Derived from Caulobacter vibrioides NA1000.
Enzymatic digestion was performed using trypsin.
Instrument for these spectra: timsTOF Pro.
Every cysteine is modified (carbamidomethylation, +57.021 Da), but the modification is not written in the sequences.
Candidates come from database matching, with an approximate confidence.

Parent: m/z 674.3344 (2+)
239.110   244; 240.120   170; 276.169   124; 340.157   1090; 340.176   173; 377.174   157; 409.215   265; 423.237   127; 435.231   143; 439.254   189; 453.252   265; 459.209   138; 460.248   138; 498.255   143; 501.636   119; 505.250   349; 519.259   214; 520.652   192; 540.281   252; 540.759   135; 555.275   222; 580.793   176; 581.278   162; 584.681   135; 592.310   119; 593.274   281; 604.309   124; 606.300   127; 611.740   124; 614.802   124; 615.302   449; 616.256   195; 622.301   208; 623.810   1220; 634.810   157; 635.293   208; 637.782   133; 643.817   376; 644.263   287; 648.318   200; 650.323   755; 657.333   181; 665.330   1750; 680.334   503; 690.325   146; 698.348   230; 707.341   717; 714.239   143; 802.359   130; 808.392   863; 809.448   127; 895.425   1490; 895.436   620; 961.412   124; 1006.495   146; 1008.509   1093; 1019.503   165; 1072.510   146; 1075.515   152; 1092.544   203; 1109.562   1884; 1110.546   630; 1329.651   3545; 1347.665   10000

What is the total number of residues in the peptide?
The peptide has 13 residues.

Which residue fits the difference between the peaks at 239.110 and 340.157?
The match is threonine (T): gap 101.047, residue mass 101.048.

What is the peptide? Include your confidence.
THTISTGPGGYTR
Assignment confidence: 99%

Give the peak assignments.
1347.665 [precursor] | 1109.562 [y(11)] | 665.330 [precursor-H2O++] | 895.425 [y(9)] | 623.810 [y(12)++] | 1008.509 [y(10)] | 340.157 [b(3)] | 808.392 [y(8)] | 650.323 [y(6)] | 707.341 [y(7)] | 680.334 [b(7)-H2O] | 615.302 [y(12)-NH3++] | 453.252 [b(4)] | 540.281 [b(5)] | 239.110 [b(2)] | 698.348 [b(7)] | 555.275 [y(11)++] | 1092.544 [y(11)-NH3] | 690.325 [y(7)-NH3] | 1072.510 [b(11)] | 435.231 [b(4)-H2O] | 276.169 [y(2)] | 614.802 [y(12)-H2O++]

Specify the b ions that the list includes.
b2, b3, b4, b5, b7 and b11.

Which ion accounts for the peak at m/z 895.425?
m/z: 895.425 | Ion: y(9) | Description: the last 9 residues (STGPGGYTR), charge 1+

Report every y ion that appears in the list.
y2, y6, y7, y8, y9, y10, y11 and y12.